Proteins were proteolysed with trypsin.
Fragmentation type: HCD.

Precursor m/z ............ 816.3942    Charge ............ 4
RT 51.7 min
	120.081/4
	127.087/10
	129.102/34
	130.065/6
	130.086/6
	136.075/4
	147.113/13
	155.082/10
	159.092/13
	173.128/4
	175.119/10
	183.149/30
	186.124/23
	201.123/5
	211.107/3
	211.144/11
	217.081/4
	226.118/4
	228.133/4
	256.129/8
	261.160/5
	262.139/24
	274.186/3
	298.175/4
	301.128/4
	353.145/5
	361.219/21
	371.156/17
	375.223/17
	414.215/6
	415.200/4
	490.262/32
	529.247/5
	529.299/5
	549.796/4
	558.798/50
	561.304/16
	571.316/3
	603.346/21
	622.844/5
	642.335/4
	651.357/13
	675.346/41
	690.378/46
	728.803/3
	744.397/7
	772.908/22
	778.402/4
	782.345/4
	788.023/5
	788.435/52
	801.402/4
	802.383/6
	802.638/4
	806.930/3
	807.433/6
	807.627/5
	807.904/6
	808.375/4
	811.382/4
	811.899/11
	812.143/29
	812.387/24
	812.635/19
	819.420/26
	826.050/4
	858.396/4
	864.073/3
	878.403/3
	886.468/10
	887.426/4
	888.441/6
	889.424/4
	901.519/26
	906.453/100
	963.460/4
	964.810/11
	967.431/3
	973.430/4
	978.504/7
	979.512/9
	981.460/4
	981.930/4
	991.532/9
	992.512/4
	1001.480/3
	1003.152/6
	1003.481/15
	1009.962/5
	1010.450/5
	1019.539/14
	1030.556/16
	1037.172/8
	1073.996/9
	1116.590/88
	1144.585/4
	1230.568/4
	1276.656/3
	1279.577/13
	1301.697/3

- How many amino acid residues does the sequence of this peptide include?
  Residue count: 28.

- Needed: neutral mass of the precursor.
  In daltons, 3261.548, from (m/z − 1.00728) × 4.

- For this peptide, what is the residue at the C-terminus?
  R (arginine).

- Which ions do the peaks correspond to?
  y8+	906.45
y10+	1116.59
y10++	558.80
y6+	690.38
y4+	490.26
PI-CO internal	183.15
y7+	819.42
GK internal	186.12
y14++	772.91
y5+	603.35
y3+	361.22
GPTD internal	371.16
y9+	1019.54
y12++	651.36
imm. W	159.09
PI internal	211.14
y1+	175.12
GP-CO internal	127.09
GP internal	155.08
GPT internal	256.13
y13++	744.40
y8-H2O+	888.44
IS internal	201.12
y11++	622.84
y10-H2O++	549.80
TD internal	217.08
y7-H2O+	801.40
PIS internal	298.18
GWG internal	301.13
b22+++	858.40
y8-NH3+	889.42
IS-CO internal	173.13
y2+	274.19
y12+	1301.70

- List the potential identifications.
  {"C(+57.02)VVRVEEC(+57.02)RGPTDC(+57.02)GWGKPISESLESVR": "near certain, 99%"}

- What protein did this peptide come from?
  Sperm acrosome membrane-associated protein 1 (SPACA1, Q9HBV2), residues 108 to 135.